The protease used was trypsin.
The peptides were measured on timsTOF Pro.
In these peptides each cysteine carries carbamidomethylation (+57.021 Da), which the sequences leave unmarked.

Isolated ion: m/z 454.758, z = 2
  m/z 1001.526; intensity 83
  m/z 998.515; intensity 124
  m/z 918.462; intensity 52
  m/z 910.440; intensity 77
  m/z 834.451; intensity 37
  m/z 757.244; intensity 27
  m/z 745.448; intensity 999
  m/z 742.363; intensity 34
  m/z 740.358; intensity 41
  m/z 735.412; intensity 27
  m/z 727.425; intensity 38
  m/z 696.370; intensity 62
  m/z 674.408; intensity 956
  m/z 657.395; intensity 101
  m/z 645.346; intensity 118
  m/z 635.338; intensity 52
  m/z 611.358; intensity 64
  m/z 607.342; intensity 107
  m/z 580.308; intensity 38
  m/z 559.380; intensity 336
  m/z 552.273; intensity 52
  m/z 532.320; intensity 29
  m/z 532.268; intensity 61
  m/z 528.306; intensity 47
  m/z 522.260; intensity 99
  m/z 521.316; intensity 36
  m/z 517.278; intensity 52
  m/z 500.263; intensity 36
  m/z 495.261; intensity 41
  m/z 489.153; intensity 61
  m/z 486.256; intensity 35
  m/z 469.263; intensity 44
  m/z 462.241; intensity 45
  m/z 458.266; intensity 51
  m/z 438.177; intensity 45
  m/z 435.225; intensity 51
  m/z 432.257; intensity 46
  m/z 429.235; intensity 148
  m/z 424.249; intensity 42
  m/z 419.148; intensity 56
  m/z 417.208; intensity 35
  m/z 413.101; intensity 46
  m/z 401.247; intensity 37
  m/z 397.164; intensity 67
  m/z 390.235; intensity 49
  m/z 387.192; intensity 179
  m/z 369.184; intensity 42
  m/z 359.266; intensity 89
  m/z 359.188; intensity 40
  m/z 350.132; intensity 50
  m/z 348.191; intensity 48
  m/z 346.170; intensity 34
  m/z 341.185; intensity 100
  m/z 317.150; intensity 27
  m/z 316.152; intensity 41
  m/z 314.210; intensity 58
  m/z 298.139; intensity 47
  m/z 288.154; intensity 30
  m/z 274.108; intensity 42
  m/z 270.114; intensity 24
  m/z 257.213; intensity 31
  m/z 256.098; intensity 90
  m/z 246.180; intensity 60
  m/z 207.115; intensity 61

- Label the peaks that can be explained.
  246.18 (y2 +VK), 359.27 (y3 +I), 559.38 (y5 +SI), 674.41 (y6 +D), 745.45 (y7 +A), 350.13 (b3 +YAD), 727.43 (y7-H2O), 419.15 (b4-H2O), 207.12 (a2), 298.14 (DSI-H2O internal), 316.15 (DSI internal), 429.24 (DSII internal)

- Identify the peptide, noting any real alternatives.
  YADSIIVK
P(correct): 0.99

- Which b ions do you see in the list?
  b3.

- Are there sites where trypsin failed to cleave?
  None present.

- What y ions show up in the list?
  y2, y3, y5, y6 and y7.

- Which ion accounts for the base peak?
  Assignment for m/z 745.448: y7, i.e. the last 7 residues (ADSIIVK), charge 1+.